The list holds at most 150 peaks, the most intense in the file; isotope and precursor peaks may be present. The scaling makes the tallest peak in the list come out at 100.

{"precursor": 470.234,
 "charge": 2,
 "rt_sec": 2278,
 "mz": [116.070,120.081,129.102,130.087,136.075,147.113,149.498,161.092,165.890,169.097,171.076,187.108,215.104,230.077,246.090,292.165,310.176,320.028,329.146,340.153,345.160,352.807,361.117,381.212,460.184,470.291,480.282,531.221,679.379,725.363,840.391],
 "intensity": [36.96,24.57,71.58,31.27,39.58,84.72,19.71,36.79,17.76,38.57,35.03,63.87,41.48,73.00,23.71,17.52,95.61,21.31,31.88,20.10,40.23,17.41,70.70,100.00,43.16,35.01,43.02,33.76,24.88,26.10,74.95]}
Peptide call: VDNMVAYK, 0.99
Modifications: none | Formula: C41H66N10O13S | Theoretical neutral mass: 938.4532 Da | Intensity explained: 73% | Backbone bonds with an ion: 7 of 7 | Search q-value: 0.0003 | Residues whose order the peaks leave open: none
Ions assigned: 147.113 is y1; 310.176 is y2; 381.212 is y3; 480.282 is y4; 725.363 is y6; 840.391 is y7; 215.104 is b2; 329.146 is b3; 460.184 is b4; 129.102 is y1-H2O; 130.087 is y1-NH3; 292.165 is y2-H2O; 187.108 is a2; 230.077 is DN internal; 246.090 is NM internal; 345.160 is NMV internal; 361.117 is DNM internal; 136.075 is imm Y

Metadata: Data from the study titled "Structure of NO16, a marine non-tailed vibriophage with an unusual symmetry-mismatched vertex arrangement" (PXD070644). Organisms in this study: Vibrio anguillarum and Elsinorevirus NO16. The sample: strain: NO16; material: purified virions; extract: S-Trap trypsin digestion; genome: MH730557. Enzyme used for proteolysis: trypsin. The peptide ions were fragmented by HCD; the mass spectrometer was Orbitrap Exploris 240.